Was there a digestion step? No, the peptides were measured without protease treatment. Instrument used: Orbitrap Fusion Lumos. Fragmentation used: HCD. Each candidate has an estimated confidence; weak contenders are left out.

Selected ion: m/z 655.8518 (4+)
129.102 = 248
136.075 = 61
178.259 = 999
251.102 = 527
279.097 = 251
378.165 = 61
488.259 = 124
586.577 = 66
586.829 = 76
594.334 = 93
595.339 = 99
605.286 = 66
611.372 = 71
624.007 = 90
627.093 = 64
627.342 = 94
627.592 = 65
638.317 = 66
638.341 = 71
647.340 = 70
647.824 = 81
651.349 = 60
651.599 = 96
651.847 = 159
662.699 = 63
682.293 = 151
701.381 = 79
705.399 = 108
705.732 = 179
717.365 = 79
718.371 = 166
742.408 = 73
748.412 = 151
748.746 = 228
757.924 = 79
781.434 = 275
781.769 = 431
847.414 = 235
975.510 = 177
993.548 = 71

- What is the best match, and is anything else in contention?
  DYVEKGTQGKIVDLVKELDRDTV
Est. probability: 99%
Could also be: -

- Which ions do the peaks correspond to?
  imm Y (136.075), a2 (251.102), b2 (279.097), b3 (378.165), y8(2+) (488.259), y10(2+) (594.334), y5 (605.286), y22(4+) (627.093), y22(4+) 13C (627.342), y22(4+) 13C2 (627.592), precursor-H2O(4+) (651.349), precursor-NH3(4+) (651.599), y11(2+) (651.847), y18(3+) (662.699), y12(2+) (701.381), y19(3+) (705.399), y19(3+) 13C (705.732), b13(2+) (717.365), y6 (718.371), y20(3+) (748.412), y20(3+) 13C (748.746), y13(2+) (757.924), y21(3+) (781.434), y21(3+) 13C (781.769), y7 (847.414), y8 (975.510), y18(2+) (993.548)